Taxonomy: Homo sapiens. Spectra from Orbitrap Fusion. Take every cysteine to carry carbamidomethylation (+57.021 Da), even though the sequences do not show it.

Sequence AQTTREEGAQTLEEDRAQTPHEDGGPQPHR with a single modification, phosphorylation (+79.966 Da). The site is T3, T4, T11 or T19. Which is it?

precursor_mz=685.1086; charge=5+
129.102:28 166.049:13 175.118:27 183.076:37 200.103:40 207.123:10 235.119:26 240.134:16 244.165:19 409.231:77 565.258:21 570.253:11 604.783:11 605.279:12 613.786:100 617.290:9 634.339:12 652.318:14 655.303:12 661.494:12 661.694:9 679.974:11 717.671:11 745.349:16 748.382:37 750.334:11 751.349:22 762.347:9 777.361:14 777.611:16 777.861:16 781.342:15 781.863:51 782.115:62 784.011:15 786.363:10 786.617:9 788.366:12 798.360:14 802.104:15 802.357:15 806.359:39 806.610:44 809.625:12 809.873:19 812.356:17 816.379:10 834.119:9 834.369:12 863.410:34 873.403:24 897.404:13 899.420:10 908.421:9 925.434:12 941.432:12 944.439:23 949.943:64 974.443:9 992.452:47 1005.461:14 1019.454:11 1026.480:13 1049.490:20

Position of the modification: T19. Written out: AQTTREEGAQTLEEDRAQT(ph)PHEDGGPQPHR. The fragment evidence, y19^3+ at 750.334 and b16^2+ at 908.421, agrees with T19 but not with T11. Judged by y20^3+ at 784.011, b8 at 873.403 and b9 at 944.439, the fit is to T19 and not to T4. The modification must be on T19, not on T3, to fit y20^3+ at 784.011, b8 at 873.403 and b9 at 944.439.

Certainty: 90%
Runners-up: AQTTREEGAQT(ph)LEEDRAQTPHEDGGPQPHR (confidence 5%)
Interpreted peaks (top candidate):
175.118 y1
183.076 b2-NH3
200.103 b2
207.123 int. PH-CO
235.119 int. PH
409.231 y3
565.258 y10^2+
604.783 y11-H2O^2+
605.279 y11-NH3^2+
613.786 y11^2+
634.339 y5
655.303 y12-H3PO4^2+
748.382 y7
750.334 y19^3+
784.011 y20^3+
816.379 b7
863.410 y8
873.403 b8
899.420 b16-H2O^2+
908.421 b16^2+
944.439 b9
974.443 y9-H2O
992.452 y9
1019.454 y18-H3PO4^2+
1049.490 b19-H3PO4^2+